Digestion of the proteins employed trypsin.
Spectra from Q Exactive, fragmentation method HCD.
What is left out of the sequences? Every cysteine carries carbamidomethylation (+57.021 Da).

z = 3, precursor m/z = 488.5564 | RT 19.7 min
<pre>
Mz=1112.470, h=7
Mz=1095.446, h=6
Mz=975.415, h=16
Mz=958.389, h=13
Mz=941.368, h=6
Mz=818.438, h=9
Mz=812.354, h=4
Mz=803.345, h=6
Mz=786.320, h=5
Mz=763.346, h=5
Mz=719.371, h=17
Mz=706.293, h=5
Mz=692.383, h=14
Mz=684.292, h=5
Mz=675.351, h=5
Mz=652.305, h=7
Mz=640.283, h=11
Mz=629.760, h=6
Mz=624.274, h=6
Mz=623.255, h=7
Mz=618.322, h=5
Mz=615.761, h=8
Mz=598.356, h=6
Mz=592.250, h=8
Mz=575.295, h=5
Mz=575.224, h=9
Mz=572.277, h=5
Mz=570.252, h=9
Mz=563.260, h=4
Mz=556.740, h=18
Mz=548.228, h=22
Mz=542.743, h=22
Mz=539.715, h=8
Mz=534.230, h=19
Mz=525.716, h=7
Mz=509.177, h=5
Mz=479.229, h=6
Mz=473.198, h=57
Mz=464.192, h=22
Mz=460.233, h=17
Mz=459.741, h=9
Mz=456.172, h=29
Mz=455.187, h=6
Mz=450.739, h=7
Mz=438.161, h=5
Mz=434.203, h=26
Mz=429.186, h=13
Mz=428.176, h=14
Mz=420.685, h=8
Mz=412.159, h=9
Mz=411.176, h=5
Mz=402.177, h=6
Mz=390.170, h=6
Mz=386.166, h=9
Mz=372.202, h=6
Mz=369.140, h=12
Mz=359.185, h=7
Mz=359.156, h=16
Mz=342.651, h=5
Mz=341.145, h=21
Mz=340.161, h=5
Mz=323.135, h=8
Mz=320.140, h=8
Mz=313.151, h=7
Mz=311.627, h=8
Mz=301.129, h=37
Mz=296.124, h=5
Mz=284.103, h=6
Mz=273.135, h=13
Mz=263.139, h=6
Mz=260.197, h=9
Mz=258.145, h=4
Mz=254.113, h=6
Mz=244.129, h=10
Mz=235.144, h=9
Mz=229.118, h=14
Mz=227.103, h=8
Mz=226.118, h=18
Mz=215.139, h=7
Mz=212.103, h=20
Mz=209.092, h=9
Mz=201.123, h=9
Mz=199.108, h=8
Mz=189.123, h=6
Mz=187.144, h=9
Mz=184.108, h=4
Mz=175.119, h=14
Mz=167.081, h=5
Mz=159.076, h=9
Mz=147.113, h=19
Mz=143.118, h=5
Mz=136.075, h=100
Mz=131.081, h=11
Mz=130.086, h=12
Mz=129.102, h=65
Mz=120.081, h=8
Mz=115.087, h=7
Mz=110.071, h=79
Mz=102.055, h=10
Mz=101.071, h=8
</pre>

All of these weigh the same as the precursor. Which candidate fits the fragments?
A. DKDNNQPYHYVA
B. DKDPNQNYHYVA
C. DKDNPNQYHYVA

It's C: DKDNPNQYHYVA. A count of matched b and y ions gives 9 for A, 9 for B and 12 for C.

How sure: 98%
Annotation:
136.08,immonium Y
110.07,immonium H
473.20,b4
456.17,b4-NH3
548.23,b9-NH3(2+)
464.19,int YHY
341.15,b3-H2O
226.12,b2-H2O
556.74,b9(2+)
975.42,b8
359.16,b3
958.39,b8-NH3
429.19,int QYH
640.28,int PNQYH
244.13,b2
570.25,b5
101.07,immonium Q
227.10,b2-NH3
592.25,int QYHY
1112.47,b9
652.31,y5
629.76,b10-NH3(2+)
1095.45,b9-NH3
189.12,y2
803.35,int PNQYHY
455.19,b4-H2O
763.35,y6-NH3
684.29,b6
342.65,b6(2+)
340.16,int PNQ
563.26,int YHYV
812.35,b7